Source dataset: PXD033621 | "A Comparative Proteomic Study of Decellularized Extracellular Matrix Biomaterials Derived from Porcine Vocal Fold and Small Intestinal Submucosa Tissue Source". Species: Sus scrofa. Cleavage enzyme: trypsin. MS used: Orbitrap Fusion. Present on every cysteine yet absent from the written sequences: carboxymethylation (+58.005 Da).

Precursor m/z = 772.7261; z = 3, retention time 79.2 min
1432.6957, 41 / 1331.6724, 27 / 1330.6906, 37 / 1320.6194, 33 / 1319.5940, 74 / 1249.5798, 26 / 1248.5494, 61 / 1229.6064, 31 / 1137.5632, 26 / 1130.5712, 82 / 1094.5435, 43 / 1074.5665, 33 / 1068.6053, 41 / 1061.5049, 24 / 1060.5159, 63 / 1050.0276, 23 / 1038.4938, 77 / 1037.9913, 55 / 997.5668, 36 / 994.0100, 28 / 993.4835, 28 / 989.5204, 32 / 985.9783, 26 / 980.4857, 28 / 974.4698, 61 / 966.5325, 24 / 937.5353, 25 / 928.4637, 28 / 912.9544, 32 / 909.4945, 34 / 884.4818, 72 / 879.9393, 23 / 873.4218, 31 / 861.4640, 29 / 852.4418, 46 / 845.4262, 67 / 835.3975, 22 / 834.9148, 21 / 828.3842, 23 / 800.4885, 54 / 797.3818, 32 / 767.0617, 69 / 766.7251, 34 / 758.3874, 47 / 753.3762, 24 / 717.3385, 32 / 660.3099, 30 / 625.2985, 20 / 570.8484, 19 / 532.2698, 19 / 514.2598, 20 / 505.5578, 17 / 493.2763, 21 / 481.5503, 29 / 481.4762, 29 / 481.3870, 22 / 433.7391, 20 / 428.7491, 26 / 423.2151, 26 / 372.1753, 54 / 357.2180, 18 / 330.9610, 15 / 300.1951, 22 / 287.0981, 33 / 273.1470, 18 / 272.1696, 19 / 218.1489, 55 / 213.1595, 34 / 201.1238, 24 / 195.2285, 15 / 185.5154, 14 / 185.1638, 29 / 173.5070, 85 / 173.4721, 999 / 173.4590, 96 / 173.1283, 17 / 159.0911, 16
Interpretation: KIDGQQTIIACIESHQFQAK (near certain, 99%)
Modified residues: only the fixed ones
Formula: C100H162N28O33S
Monoisotopic mass: 2315.1580 Da
Error: -0.7 ppm
Observed mass: 2315.156 Da
Explained peaks: 201.12 y2-NH3 | 218.15 y2 | 357.22 b3 | 423.22 y7++ | 433.74 b8-H2O++ | 493.28 y4 | 660.31 y11++ | 753.38 b7-H2O | 758.39 y6 | 766.73 prec-H2O+++ | 767.06 prec-NH3+++ | 828.38 y7-NH3 | 845.43 y7 | 884.48 b8 | 974.47 y8 | 980.49 y17++ | 985.98 b17++ | 997.57 b9 | 1037.99 y18++ | 1038.49 y18++ iso1 | 1050.03 b18++ | 1068.61 b10 | 1094.54 y19++ | 1229.61 b11 | 1248.55 y10 | 1319.59 y11 | 1432.70 y12